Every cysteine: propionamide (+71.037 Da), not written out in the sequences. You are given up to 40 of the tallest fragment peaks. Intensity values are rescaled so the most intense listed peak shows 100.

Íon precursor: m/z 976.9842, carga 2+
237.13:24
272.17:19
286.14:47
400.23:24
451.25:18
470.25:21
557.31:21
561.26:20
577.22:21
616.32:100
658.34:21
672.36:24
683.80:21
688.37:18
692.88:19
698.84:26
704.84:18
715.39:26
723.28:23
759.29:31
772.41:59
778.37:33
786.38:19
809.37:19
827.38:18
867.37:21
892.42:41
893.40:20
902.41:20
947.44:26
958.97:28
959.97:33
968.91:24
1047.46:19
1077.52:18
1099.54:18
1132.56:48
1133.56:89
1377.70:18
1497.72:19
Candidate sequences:
1. GIDLGTTYSCVGVFQHGK (0.90)
PTMs: only the fixed ones
Calculated mass: 1951.9462 Da
Mass error: +3.9 ppm
Share of listed intensity explained: 31%
Backbone bonds with an ion: 8 of 17
Precursor neutral mass: 1951.954 Da
Stretches of unproven order: G1-D3, L4-G5, S9-V11, F14-K18
Labelled peaks:
- y5, 616.32
- y6, 715.39
- y7, 772.41
- y10, 1132.56
- y12++, 698.84
- y13, 1497.72
- b3, 286.14
- b7, 658.34

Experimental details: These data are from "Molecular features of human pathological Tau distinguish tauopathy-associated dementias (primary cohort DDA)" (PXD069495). Sample organism: Homo sapiens. Proteins were digested with trypsin. Acquisition was done on timsTOF Pro.